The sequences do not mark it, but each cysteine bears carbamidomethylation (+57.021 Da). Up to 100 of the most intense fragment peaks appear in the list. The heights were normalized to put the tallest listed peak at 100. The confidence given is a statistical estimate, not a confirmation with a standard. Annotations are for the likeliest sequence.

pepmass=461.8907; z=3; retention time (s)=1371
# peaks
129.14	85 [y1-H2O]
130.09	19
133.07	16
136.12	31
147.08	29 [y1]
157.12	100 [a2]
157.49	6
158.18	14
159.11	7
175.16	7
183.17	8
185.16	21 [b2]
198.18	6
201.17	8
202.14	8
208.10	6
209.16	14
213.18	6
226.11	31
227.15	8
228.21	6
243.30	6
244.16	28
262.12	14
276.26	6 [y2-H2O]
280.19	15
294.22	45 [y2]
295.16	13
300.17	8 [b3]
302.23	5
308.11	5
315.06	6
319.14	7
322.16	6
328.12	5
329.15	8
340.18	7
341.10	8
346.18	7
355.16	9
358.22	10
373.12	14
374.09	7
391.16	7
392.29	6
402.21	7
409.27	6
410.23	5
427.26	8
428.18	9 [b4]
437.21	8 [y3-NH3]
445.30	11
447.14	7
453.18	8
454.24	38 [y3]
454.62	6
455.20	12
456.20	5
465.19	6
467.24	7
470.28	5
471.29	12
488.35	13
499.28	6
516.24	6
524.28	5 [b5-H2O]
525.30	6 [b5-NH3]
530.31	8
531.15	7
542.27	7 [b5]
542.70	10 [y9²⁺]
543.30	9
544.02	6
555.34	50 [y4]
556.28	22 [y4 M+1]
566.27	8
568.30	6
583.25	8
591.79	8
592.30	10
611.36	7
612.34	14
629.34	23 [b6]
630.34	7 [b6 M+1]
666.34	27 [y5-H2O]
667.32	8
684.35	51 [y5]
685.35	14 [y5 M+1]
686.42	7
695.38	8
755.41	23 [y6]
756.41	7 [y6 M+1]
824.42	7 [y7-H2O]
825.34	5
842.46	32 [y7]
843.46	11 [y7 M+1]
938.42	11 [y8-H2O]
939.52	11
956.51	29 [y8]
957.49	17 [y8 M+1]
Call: ALDKNSAETCFK [99%]
Matched intensity: 52%; From protein: 60S ribosomal protein L7a (CHLRE_12g529651v5, A0A2K3D4Q4); Precursor neutral mass: 1382.650 Da

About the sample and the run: The sample was sourced from Chlamydomonas reinhardtii. Recorded for this sample: material: cells; genotype: expressing Venus-3xFLAG-tagged chloroplast protein; treatment: anti-FLAG affinity purification; medium: TP medium, air bubbling, 150 umol photons m-2 s-1 light; extract: FLAG pull-down eluate, in-gel tryptic digest. Protease for the digest: trypsin. The instrument in this experiment was Orbitrap Fusion Lumos. Low-resolution MS/MS; allow 0.5 m/z on fragment masses.